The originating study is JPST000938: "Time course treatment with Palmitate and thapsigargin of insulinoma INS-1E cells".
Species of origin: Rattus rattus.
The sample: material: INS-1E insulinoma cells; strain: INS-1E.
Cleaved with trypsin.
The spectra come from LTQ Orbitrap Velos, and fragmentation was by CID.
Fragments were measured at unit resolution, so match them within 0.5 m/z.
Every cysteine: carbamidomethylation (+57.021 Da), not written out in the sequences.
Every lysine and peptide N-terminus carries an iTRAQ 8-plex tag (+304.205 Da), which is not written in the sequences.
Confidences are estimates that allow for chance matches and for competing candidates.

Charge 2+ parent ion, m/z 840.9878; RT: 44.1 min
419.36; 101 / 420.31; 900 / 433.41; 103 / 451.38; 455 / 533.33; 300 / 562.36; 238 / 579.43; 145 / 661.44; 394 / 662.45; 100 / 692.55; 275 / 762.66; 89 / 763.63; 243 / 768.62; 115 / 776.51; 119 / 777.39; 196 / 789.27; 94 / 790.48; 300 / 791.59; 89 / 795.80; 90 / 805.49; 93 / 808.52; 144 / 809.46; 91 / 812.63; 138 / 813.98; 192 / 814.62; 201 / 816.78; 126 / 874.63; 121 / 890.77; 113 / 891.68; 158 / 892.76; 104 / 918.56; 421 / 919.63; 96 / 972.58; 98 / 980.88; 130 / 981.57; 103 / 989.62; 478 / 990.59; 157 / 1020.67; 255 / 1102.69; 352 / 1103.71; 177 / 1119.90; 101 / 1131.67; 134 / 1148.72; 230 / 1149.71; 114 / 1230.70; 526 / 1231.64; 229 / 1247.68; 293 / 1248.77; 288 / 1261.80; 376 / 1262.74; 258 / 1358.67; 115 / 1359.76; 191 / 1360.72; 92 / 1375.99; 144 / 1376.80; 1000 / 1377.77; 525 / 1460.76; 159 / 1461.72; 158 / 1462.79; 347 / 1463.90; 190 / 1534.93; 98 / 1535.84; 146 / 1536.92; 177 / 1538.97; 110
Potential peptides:
#1 DIQEQALQK - 0.99
Modifications: only the fixed ones | Molecular formula: C59[13C]14H125N19[15N]2O23 | Calculated monoisotopic mass: 1679.9668 Da | Bonds covered: 8 of 8 | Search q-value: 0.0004 | Precursor neutral mass: 1679.961 Da
Assignments: y1 (451.38), y2 (579.43), y3 (692.55), y4 (763.63), y5 (891.68), y6 (1020.67), y7 (1148.72), y8 (1261.80), b1 (420.31), b2 (533.33), b3 (661.44), b4 (790.48), b5 (918.56), b6 (989.62), b7 (1102.69), b8 (1230.70), y1-18 (433.41), y2-17 (562.36), y5-17 (874.63), y7-17 (1131.67), b6-17 (972.58), b3 isotope (662.45), b4 isotope (791.59), y5 isotope (892.76), b5 isotope (919.63), b6 isotope (990.59), b7 isotope (1103.71), y7 isotope (1149.71), b8 isotope (1231.64), y8 isotope (1262.74)